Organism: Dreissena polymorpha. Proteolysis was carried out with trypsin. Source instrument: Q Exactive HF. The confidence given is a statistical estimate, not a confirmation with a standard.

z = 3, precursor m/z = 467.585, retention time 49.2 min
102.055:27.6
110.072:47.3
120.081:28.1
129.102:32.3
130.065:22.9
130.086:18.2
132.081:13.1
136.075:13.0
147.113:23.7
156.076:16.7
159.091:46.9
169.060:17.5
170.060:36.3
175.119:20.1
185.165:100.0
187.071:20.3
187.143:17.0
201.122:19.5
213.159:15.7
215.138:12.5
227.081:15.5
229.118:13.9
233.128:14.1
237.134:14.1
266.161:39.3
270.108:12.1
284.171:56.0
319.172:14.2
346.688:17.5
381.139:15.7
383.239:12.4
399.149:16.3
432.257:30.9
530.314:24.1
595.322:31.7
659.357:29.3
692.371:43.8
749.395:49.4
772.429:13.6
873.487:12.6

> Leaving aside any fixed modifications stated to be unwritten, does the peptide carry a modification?
No, none to report.

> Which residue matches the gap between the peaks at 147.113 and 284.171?
The distance between the peaks is 137.058, which fits the residue mass of histidine (H), 137.059.

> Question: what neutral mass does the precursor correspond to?
1399.733 Da, found by subtracting 1.00728 from the m/z and multiplying the difference by 3.

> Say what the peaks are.
147.113 -> y1 +K, 284.171 -> y2 +H, 383.239 -> y3 +V, 530.314 -> y4 +F, 659.357 -> y5 +E, 772.429 -> y6 +L, 873.487 -> y7 +T, 213.159 -> b2 +LV, 129.102 -> y1-H2O, 130.086 -> y1-NH3, 266.161 -> y2-H2O, 185.165 -> a2, 102.055 -> Imm-E, 110.072 -> Imm-H, 120.081 -> Imm-F

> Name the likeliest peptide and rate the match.
1. LVEGETLEFVHK - high

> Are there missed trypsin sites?
The peptide contains none.

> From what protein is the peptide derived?
Splicing factor 3B subunit 3 (DPMN_172961, A0A9D4IF30), residues 930 to 941.